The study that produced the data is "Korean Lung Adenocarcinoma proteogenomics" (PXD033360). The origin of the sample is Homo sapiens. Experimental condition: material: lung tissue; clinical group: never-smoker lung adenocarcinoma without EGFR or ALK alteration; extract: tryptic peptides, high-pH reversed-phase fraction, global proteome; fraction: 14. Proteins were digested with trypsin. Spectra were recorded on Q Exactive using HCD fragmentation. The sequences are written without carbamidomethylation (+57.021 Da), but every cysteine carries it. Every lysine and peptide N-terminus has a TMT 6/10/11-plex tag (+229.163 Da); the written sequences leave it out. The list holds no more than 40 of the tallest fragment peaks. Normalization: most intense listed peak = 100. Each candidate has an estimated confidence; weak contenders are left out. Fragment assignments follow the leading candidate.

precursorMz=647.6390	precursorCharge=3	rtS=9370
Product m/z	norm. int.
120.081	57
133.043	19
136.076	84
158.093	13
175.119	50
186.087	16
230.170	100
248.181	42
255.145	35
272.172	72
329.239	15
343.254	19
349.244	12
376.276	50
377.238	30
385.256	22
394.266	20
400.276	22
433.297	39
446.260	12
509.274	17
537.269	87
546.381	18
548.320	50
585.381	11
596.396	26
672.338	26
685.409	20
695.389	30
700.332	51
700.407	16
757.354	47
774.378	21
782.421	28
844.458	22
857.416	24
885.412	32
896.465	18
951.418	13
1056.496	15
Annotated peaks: 175.12: y1, 272.17: y2, 385.26: y3, 548.32: y4, 695.39: y5, 782.42: y6, 896.47: y7, 1056.50: y8, 377.24: b1, 537.27: b2, 700.33: b3, 757.35: b4, 885.41: b5, 158.09: y1-NH3, 255.15: y2-NH3, 349.24: a1, 509.27: a2, 672.34: a3, 857.42: a5, 186.09: GQ internal, 120.08: imm(F), 133.04: imm(C(cam)), 136.08: imm(Y), 230.17: tag ion
Best candidate: FCYGQCNSFYIPR [99%]
Modifications: only the fixed ones | Formula: C85[13C]4H126N21[15N]O23S2 | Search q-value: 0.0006